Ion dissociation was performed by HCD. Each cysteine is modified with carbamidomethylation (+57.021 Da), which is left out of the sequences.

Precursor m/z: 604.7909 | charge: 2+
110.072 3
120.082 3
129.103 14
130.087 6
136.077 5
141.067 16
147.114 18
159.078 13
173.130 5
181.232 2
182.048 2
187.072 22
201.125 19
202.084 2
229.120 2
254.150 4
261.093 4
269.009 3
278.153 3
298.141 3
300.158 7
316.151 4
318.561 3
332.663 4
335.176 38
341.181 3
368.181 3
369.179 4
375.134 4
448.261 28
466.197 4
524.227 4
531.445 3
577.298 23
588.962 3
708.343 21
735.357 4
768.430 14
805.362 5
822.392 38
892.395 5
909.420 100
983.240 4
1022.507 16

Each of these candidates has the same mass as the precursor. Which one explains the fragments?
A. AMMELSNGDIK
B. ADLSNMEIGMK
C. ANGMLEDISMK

B, that is, ADLSNMEIGMK.

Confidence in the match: confident
Explained peaks: 147.114 -> y1+, 278.153 -> y2+, 335.176 -> y3+, 448.261 -> y4+, 577.298 -> y5+, 708.343 -> y6+, 822.392 -> y7+, 909.420 -> y8+, 1022.507 -> y9+, 187.072 -> b2+, 300.158 -> b3+, 129.103 -> y1-H2O+, 130.087 -> y1-NH3+, 805.362 -> y7-NH3+, 892.395 -> y8-NH3+, 369.179 -> b4-H2O+, 159.078 -> a2+, 173.130 -> internal-LS-CO, 201.125 -> internal-LS, 202.084 -> internal-SN, 229.120 -> internal-DL, 261.093 -> internal-ME, 298.141 -> internal-DLS-H2O, 316.151 -> internal-DLS, 375.134 -> internal-NME